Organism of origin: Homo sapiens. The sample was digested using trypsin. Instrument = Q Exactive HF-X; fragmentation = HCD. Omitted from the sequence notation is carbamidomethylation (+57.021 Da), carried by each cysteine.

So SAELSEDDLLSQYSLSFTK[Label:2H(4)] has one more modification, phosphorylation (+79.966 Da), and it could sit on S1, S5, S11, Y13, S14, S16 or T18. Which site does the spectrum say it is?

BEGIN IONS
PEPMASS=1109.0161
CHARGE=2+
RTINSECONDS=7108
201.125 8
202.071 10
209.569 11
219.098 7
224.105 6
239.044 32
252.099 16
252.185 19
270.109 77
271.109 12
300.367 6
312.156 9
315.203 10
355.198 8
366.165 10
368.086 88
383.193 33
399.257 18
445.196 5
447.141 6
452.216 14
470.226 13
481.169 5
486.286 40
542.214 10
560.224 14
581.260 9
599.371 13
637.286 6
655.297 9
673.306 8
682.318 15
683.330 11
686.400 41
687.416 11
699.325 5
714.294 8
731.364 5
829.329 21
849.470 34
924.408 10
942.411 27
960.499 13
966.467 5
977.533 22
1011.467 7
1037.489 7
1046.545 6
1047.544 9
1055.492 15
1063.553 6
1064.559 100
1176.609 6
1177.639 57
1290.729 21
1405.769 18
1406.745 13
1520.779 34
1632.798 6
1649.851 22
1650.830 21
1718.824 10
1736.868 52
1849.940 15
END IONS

Result: site S1, S[Phospho]AELSEDDLLSQYSLSFTK[Label:2H(4)]. For b2 at 239.044, b3 at 368.086 and y15 at 1736.868, S1 gives a match and placement on S5 gives none. b3 at 368.086, y9 at 1064.559 and y10 at 1177.639: consistent with S1, not with S11. The ion evidence from b3 at 368.086, y9 at 1064.559 and y10 at 1177.639 matches a modified S1 and not a modification on Y13.

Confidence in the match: secure, 99%
What each peak is:
- 1064.559: y9
- 368.086: b3
- 270.109: b3-H3PO4
- 1177.639: y10
- 1736.868: y15
- 686.400: y6
- 486.286: y4
- 1520.779: y13
- 849.470: y7
- 383.193: b4-H3PO4
- 239.044: b2
- 942.411: b9-H3PO4
- 1649.851: y14
- 977.533: y8
- 829.329: b8-H3PO4
- 1290.729: y11
- 252.185: y2
- 399.257: y3
- 1405.769: y12
- 1055.492: b10-H3PO4
- 1849.940: y16
- 599.371: y5
- 470.226: b5-H3PO4
- 960.499: y8-NH3
- 1718.824: y15-H2O
- 1047.544: y9-NH3
- 201.125: int. LS
- 714.294: b7-H3PO4
- 1046.545: y9-H2O
- 1632.798: y14-NH3
- 445.196: int. LSED
- 481.169: b4